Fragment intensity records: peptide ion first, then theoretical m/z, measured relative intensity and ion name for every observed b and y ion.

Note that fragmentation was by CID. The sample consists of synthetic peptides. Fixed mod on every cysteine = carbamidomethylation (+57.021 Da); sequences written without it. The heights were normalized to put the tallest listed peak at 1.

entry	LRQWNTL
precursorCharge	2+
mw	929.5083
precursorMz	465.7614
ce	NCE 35
M/Z,Relative,Ion
233.150,0.32,y2
270.192,0.16,b2
347.193,0.10,y3
398.251,0.13,b3
400.214,1.00,b6 2+
409.219,0.23,y6 2+
533.272,0.03,y4
584.330,0.26,b4
661.330,0.16,y5
698.373,0.52,b5
799.421,0.42,b6

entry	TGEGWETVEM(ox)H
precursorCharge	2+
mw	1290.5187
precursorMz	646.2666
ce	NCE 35
M/Z,Relative,Ion
288.119,0.13,b3
303.112,0.09,y2
316.639,0.04,y5 2+
345.140,0.08,b4
381.160,0.01,y6 2+
432.155,0.33,y3
474.200,0.05,y7 2+
502.711,0.04,y8 2+
531.220,0.75,b5
567.232,0.24,y9 2+
595.743,0.30,y10 2+
632.271,0.82,y5
660.262,0.11,b6
761.310,1.00,b7
860.378,0.15,b8
947.393,0.25,y7
989.421,0.06,b9
1004.414,0.52,y8
1133.457,0.04,y9
1136.456,0.05,b10
1190.478,0.01,y10

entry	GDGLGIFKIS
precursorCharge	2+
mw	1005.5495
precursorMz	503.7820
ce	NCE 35
M/Z,Relative,Ion
173.056,0.03,b2
219.134,0.16,y2
230.077,0.07,b3
343.161,0.24,b4
347.229,0.13,y3
389.247,0.05,y7 2+
394.719,0.09,b8 2+
400.183,0.07,b5
417.758,0.06,y8 2+
451.261,0.46,b9 2+
475.271,0.17,y9 2+
494.297,1.00,y4
513.267,0.16,b6
607.381,0.14,y5
660.335,0.25,b7
664.403,0.84,y6
777.487,0.03,y7
788.430,0.42,b8
834.508,0.04,y8
901.514,0.49,b9

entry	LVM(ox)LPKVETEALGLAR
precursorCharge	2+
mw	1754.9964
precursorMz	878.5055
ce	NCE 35
M/Z,Relative,Ion
359.240,0.02,y3
360.195,0.16,b3
415.740,0.02,y8 2+
416.262,0.04,y4
463.773,0.01,b8 2+
473.279,0.04,b4
480.261,0.01,y9 2+
514.296,0.01,b9 2+
529.346,0.05,y5
570.332,0.02,b5
578.818,0.02,b10 2+
593.843,0.02,y11 2+
600.383,0.10,y6
614.336,0.02,b11 2+
642.370,0.28,y12 2+
670.878,0.01,b12 2+
699.389,0.10,b13 2+
729.425,0.06,y7
755.931,0.06,b14 2+
772.429,0.32,y14 2+
791.450,0.05,b15 2+
797.495,0.10,b7
821.963,0.11,y15 2+
830.473,0.14,y8
926.538,0.03,b8
959.516,0.20,y9
1027.586,0.03,b9
1058.584,0.20,y10
1156.628,0.04,b10
1186.679,0.10,y11
1227.665,0.03,b11
1283.732,1.00,y12
1340.749,0.03,b12
1396.816,0.10,y13
1397.771,0.04,b13
1510.855,0.03,b14
1581.892,0.03,b15

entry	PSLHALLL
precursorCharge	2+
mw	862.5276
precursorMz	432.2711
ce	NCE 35
M/Z,Relative,Ion
132.102,0.06,y1
185.092,0.04,b2
245.186,0.34,y2
253.640,0.04,b5 2+
298.176,0.07,b3
310.182,0.39,b6 2+
358.270,0.19,y3
366.724,1.00,b7 2+
435.235,0.01,b4
506.272,0.13,b5
566.366,0.02,y5
619.356,0.69,b6
679.450,0.02,y6
732.440,0.39,b7
766.482,0.03,y7